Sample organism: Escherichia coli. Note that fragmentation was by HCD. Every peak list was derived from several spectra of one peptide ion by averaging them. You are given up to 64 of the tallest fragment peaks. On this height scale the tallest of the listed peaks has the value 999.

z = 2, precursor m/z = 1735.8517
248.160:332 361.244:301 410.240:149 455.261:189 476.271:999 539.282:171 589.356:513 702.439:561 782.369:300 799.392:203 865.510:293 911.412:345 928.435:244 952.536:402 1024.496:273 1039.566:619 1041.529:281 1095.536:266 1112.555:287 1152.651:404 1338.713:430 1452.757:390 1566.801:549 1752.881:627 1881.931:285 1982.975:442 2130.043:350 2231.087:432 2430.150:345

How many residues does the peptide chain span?
Number of residues: 31.

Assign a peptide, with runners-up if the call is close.
GGLNLTNEELAQTFTEWNNGELSSYLIDITK, near certain

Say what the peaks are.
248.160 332 y2
361.244 301 y3
410.240 149 ?
455.261 189 b5
476.271 999 y4
539.282 171 b6-NH3
589.356 513 y5
702.439 561 y6
782.369 300 b8-NH3
799.392 203 b8
865.510 293 y7
911.412 345 b9-NH3
928.435 244 b9
952.536 402 y8
1024.496 273 b10-NH3
1039.566 619 y9
1041.529 281 b10
1095.536 266 b11-NH3
1112.555 287 b11
1152.651 404 y10
1338.713 430 y12
1452.757 390 y13
1566.801 549 y14
1752.881 627 y15
1881.931 285 y16
1982.975 442 y17
2130.043 350 y18
2231.087 432 y19
2430.150 345 ?

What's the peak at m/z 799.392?
m/z 799.392 is assigned as b8, that is, the first 8 residues (GGLNLTNE), charge 1+.

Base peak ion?
Peak m/z 476.271 -> y4: the last 4 residues (DITK), charge 1+.